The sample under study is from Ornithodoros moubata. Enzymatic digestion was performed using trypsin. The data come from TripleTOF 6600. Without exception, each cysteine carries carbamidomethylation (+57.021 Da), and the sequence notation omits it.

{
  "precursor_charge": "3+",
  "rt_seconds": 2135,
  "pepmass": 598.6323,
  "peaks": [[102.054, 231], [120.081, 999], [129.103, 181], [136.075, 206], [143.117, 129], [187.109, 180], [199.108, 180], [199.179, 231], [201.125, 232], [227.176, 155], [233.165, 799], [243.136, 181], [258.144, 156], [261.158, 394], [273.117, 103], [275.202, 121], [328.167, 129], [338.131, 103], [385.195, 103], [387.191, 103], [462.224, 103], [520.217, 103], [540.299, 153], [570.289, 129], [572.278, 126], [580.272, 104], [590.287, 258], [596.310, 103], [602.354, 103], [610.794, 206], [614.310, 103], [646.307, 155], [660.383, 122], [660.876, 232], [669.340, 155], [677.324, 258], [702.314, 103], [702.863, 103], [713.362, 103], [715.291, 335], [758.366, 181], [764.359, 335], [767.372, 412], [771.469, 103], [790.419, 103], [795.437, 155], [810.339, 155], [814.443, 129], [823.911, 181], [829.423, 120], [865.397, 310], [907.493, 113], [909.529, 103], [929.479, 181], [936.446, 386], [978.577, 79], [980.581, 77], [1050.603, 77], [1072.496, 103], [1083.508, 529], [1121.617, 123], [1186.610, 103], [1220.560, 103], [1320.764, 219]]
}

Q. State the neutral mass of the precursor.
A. 1792.875 Da, the result of (m/z minus 1.00728) times 3.

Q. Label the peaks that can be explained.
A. 462.224: y4, 590.287: y5, 677.324: y6, 764.359: y7, 865.397: y8, 936.446: y9, 1083.508: y10, 1220.560: y11, 610.794: y11^2+, 646.307: y12^2+, 767.372: y14^2+, 823.911: y15^2+, 261.158: b2, 929.479: b8, 572.278: y5-18, 758.366: y14-18^2+, 1186.610: b11-18, 233.165: a2, 243.136: internal LE, 102.054: Imm-E, 120.081: Imm-F

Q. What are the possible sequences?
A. {"FLELAHFATSSQTEGR": 0.99}